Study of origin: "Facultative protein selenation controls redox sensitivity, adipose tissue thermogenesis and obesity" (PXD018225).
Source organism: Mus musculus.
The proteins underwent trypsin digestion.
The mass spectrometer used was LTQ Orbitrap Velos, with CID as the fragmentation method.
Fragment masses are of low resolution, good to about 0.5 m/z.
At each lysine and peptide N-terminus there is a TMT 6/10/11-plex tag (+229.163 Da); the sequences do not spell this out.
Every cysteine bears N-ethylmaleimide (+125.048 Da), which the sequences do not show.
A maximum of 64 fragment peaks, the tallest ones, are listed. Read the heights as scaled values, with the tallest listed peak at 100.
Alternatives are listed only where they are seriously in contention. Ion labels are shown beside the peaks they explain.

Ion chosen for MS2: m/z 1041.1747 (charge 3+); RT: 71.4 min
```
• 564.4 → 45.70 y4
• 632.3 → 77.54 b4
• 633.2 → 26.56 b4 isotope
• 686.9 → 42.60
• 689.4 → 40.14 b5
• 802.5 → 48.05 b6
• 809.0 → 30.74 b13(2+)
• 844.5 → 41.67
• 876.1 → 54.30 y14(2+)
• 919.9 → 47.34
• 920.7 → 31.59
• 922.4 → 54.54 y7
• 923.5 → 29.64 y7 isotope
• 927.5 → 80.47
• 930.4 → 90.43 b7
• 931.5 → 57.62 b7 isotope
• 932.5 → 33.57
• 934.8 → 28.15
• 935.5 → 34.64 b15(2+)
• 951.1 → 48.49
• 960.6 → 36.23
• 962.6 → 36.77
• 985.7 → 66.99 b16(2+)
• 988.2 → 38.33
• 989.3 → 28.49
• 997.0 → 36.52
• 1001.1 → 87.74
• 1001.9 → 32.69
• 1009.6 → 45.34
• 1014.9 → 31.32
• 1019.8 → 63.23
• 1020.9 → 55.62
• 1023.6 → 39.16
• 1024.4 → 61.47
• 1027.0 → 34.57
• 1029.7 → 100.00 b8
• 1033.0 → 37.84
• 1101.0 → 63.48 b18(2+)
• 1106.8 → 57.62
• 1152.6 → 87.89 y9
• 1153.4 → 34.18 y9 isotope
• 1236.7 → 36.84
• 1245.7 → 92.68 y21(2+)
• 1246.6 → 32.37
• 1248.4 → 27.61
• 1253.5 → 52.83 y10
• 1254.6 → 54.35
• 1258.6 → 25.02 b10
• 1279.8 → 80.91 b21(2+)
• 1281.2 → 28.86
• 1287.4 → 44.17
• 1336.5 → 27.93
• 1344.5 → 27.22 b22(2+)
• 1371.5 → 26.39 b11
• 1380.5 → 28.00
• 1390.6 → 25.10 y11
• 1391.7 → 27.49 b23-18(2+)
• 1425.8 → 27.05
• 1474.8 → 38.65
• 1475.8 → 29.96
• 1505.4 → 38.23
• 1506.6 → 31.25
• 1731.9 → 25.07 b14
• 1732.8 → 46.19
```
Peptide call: STVDGLQVTQLNMDHTTENEDELFR, probability 99%
Modifications: only the fixed ones
Share of listed intensity explained: 46%
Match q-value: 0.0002
Protein's organism: Mus musculus
Precursor neutral mass: 3120.502 Da
Order taken from the database: S1-D4, T9-Q10, N12-M13, T17-E18, N19-D21, L23-R25